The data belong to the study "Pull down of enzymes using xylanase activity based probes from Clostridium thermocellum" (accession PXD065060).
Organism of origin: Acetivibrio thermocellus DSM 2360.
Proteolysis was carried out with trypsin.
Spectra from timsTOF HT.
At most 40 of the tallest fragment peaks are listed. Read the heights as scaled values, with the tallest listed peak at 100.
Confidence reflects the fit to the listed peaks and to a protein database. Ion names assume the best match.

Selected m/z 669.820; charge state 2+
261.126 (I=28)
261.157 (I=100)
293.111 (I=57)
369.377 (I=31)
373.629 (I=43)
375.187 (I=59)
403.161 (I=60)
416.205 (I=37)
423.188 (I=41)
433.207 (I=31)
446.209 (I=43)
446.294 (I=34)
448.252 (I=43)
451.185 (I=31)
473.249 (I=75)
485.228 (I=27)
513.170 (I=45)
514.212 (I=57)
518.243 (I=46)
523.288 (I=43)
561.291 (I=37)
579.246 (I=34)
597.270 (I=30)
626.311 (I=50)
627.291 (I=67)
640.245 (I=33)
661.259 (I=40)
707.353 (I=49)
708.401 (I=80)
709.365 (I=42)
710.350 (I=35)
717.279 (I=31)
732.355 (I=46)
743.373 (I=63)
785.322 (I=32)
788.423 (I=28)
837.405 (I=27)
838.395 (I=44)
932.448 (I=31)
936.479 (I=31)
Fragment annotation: 261.157 y2, 433.207 y4, 709.365 y6, 837.405 y7, 936.479 y8, 626.311 y10^2, 403.161 b3, 743.373 b6, 579.246 y5-NH3
Candidate: SPW[Dioxidation]VQIYGDNK
Posterior probability: 85%
Mods: dioxidation on W3
Calculated monoisotopic mass: 1337.6252 Da
Matched intensity: 25%
Bonds covered: 7 of 10
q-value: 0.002
Species: Acetivibrio thermocellus
Precursor neutral mass: 1337.625 Da
Order not fixed by the main ion series: P2-W3, G8-D9, N10-K11